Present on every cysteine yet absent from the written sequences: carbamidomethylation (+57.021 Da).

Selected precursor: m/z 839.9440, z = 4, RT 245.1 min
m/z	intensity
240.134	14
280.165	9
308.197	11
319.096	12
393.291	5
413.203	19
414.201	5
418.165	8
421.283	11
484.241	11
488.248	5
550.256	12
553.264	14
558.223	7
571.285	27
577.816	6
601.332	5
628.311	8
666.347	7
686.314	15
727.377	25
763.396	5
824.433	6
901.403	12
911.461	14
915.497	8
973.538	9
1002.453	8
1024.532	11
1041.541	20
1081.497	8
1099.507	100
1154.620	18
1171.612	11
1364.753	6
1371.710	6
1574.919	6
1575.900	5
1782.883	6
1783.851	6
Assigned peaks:
ion	m/z
y6	686.314
y8	901.403
y9	1002.453
y10	1099.507
y10 2+	550.256
b3	240.134
b6	571.285
b7	628.311
b8	727.377
b11	1041.541
b12	1154.620
b14	1364.753
y10-H2O	1081.497
internal-PLP	308.197
internal-PTVD	413.203
internal-PTSQ	414.201
internal-LPLP	421.283
internal-PTVDA	484.241
internal-PSFGV	488.248
internal-PSFGVL	601.332
Top hit: PAAPSFGVLSNLPLPIPTVDASIPTSQN(deam)GFGYK
Conf.: 90%
Mods: deamidation on N28; Calculated mass: 3355.7340 Da; Explained intensity: 68%; Cleavages seen: 11 of 32; Taxon: Homo sapiens; Order not fixed by the main ion series: P1-A3, P4-F6, L9-N11, P13-L14, P15-I23, S26-Q27, N28-K33

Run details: Species of origin: Homo sapiens. Sample details: material: cell line; strain: OVCAR3. Digestion of the proteins employed trypsin. Fragmentation = HCD.